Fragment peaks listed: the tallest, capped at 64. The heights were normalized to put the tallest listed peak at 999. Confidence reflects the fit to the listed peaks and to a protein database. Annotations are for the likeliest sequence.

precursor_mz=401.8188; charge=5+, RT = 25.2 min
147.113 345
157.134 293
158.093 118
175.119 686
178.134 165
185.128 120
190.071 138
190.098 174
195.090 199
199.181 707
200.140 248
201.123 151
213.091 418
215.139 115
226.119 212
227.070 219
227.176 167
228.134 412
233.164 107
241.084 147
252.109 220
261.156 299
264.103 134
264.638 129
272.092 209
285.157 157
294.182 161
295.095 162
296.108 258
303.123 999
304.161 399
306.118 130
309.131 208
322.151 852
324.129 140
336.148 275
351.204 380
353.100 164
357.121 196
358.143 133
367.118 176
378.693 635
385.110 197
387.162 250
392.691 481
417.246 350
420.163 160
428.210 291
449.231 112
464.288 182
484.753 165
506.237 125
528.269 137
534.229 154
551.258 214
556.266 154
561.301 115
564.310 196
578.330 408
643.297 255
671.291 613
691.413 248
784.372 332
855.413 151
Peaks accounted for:
- y1, 147.113
- y2, 261.156
- b6, 784.372
- b6²⁺, 392.691
- b7²⁺, 449.231
- b8²⁺, 484.753
- a2, 201.123
Ranked matches:
#1 IDDRFHLAILEGHNINK (confidence 0.90)
Modifications: none
Share of listed intensity explained: 11%
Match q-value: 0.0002
Protein: Methionine--tRNA ligase, cytoplasmic (MES1, P00958)
Residues: 710-726
Taxon: Saccharomyces cerevisiae
Order not shown by the fragments: I1-H6, I9-I15

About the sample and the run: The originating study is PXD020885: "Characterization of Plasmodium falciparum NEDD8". This one is from Saccharomyces cerevisiae. The sample: strain: BY4741; material: anti-HA immunoprecipitate of cell lysate; genotype: rub1 deletion expressing HA-tagged P. falciparum NEDD8; treatment: anti-HA immunoprecipitation; medium: YPD; extract: in-gel tryptic digest. Proteins were digested with trypsin. Instrument: Q Exactive HF (fragmentation by HCD).